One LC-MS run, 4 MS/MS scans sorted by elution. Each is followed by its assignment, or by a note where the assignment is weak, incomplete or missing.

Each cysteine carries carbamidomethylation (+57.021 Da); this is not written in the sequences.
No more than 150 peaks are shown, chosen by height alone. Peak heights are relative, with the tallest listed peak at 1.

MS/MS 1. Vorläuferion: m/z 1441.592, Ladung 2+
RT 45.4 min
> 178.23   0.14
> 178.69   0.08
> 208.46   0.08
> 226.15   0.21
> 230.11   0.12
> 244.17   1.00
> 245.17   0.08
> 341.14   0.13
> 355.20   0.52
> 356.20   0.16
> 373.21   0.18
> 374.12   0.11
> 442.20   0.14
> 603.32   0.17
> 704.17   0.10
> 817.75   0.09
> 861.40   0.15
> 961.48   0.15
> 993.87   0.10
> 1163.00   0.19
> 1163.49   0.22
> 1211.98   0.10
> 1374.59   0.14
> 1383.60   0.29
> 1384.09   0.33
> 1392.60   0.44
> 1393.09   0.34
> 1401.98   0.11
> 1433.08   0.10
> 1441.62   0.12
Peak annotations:
ion	m/z
y2-H2O	226.15
internal TQ	230.11
y2	244.17
y2 13C	245.17
b3-H2O	341.14
y3-H2O	355.20
y3-H2O 13C	356.20
y3	373.21
b4-H3PO4	442.20
y5	603.32
y7	861.40
b9-H3PO4	961.48
y20-NH3 2+	1163.00
Top hit: ETQT(ph)PLATHQSEEDEEDEEMVEPK as its M+1 isotope - 45%; alternatively ETQTPLATHQS(ph)EEDEEDEEMVEPK as its M+1 isotope - 30%; alternatively ETQTPLAT(ph)HQSEEDEEDEEMVEPK as its M+1 isotope - 10%; alternatively something else - 15%
Protein match: Cytoplasmic dynein 1 intermediate chain 1 (Dync1i1, O88485); Taxon: Mus musculus; Neutral mass: 2881.169 Da (M+1 peak)

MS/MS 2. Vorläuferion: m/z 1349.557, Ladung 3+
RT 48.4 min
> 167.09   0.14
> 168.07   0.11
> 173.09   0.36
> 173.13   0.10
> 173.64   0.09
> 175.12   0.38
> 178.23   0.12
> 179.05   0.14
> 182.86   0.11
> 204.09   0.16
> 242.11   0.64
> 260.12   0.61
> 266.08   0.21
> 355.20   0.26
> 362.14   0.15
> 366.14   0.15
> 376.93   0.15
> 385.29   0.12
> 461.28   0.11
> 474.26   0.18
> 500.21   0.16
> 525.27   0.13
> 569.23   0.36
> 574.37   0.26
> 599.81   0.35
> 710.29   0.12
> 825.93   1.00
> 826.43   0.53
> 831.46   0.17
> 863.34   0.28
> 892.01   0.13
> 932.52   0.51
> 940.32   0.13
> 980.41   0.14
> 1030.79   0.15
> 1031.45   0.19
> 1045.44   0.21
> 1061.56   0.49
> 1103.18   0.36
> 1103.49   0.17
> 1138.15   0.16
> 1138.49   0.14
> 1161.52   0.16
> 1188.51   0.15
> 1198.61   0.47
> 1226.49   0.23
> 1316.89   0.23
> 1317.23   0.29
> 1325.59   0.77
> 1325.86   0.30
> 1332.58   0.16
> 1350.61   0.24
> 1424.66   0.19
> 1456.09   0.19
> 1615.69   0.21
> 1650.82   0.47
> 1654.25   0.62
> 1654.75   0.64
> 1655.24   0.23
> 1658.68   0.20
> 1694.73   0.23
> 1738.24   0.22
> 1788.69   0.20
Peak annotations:
ion	m/z
b2	173.09
y1	179.05
b3-H2O	242.11
b3	260.12
y2	266.08
b4-H2O	355.20
b5	474.26
y7	863.34
b13-H2O	1226.49
Top hit: TASLTSAS(ph)SVDGSRPQPCAHSDSSEGMGQVNHTMEVSC as its M+2 isotope - 10%; alternatively TASLTSASS(ph)VDGSRPQPCAHSDSSEGMGQVNHTMEVSC as its M+2 isotope - 10%; alternatively TASLTS(ph)ASSVDGSRPQPCAHSDSSEGMGQVNHTMEVSC as its M+2 isotope - 10%; alternatively TASLTSASSVDGS(ph)RPQPCAHSDSSEGMGQVNHTMEVSC as its M+2 isotope - 5%; alternatively something else - 65%
Neutral mass: 4045.649 Da (M+2 peak)

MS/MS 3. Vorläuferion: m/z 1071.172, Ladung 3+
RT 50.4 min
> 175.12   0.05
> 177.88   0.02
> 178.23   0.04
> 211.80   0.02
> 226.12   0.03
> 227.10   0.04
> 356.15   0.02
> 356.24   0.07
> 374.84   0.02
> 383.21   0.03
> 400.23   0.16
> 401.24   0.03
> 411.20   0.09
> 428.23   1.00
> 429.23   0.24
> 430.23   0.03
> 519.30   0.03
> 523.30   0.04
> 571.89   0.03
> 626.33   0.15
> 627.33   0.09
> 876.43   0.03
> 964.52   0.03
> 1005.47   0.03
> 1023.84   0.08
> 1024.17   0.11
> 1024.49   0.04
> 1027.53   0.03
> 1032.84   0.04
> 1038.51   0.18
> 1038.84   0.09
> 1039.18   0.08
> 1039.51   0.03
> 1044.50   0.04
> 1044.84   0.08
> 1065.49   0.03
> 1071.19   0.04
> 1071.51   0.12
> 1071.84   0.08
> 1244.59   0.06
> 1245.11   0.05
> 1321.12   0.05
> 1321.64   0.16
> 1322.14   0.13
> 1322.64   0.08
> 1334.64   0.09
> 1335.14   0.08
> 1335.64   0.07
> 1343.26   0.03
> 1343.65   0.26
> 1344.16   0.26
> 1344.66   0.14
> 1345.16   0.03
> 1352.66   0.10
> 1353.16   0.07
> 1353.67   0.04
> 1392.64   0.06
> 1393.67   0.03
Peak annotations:
ion	m/z
y1	175.12
internal PQ	226.12
internal PE	227.10
y3-NH3	383.21
y3	400.23
y3 13C	401.24
b4-NH3	411.20
b4	428.23
b4 13C	429.23
b4 13C2	430.23
y5	626.33
y5 13C	627.33
b9	964.52
Top hit: RVGDPPQTLPEEPMEVQGAERTS(ph)PEPQR as its M+1 isotope - 50%; alternatively something else - 50%
Neutral mass: 3210.494 Da (M+1 peak)

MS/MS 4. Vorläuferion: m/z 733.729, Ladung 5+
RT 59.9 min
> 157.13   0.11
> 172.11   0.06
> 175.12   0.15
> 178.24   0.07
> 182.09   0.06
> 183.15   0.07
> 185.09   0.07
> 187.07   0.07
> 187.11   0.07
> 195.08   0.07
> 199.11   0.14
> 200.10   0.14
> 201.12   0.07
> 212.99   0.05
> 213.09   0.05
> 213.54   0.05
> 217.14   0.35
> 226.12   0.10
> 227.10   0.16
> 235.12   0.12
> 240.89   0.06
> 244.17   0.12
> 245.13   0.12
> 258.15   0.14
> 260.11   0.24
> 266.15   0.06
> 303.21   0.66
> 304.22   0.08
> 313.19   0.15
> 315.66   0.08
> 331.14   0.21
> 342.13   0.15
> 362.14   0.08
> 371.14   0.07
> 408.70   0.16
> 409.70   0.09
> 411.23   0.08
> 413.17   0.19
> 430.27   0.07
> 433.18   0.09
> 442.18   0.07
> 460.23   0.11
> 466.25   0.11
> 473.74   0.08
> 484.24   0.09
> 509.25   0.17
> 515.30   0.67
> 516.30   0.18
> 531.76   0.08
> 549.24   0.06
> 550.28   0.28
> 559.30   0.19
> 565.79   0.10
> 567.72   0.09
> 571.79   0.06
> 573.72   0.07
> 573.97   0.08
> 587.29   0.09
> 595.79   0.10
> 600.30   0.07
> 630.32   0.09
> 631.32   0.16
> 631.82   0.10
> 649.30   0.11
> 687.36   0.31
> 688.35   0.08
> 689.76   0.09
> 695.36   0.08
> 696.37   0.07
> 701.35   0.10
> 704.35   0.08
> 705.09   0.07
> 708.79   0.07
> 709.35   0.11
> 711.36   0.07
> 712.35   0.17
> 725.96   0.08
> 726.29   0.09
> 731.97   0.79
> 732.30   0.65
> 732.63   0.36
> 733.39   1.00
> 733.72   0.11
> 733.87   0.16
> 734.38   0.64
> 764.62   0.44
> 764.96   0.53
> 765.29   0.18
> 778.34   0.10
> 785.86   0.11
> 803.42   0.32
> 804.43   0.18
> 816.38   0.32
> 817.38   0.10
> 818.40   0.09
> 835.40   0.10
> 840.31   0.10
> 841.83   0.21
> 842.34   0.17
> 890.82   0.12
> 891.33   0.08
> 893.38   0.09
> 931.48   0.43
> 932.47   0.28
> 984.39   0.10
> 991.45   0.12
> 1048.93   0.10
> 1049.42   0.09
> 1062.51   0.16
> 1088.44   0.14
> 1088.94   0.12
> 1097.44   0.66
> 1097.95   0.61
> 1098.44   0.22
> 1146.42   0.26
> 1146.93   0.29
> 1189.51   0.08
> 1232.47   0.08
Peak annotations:
ion	m/z
y1	175.12
a2	217.14
internal APG	226.12
b2	245.13
y4 2+	258.15
y2	303.21
y2 13C	304.22
y5 2+	315.66
internal PED	342.13
internal PEDA	413.17
b9 2+	466.25
y4	515.30
y4 13C	516.30
b5	550.28
internal PHAPGV	559.30
y5	630.32
b7	704.35
b8	803.42
b8 13C	804.43
b9	931.48
Top hit: MLPHAPGVQM(ox)Q(deam)AIPEDAIPEESGDEDEEDPDKR as its M+2 isotope - 25%; alternatively MLPHAPGVQM(ox)QAIPEDAIPEESGDEDEEDPDKR as its M+3 isotope - 20%; alternatively MLPHAPGVQMQAIP(ox)EDAIPEESGDEDEEDPDKR as its M+3 isotope - 20%; alternatively MLPHAPGVQMQAIPEDAIP(ox)EESGDEDEEDPDKR as its M+3 isotope - 20%
Protein match: Histone deacetylase 1 (Hdac1, O09106); Taxon: Mus musculus; Neutral mass: 3663.609 Da (M+2 peak)

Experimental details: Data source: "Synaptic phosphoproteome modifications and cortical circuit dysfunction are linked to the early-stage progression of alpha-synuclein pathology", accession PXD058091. The sample was prepared from Mus musculus. Experimental condition: strain: C57; material: sensorimotor cortex homogenate; treatment: monomeric alpha-synuclein (control); time: 3 months post-injection; extract: phosphopeptide enrichment (PolyMAC). The proteins were cleaved with trypsin. Instrument used: Orbitrap Fusion Lumos. Fragmentation used: HCD.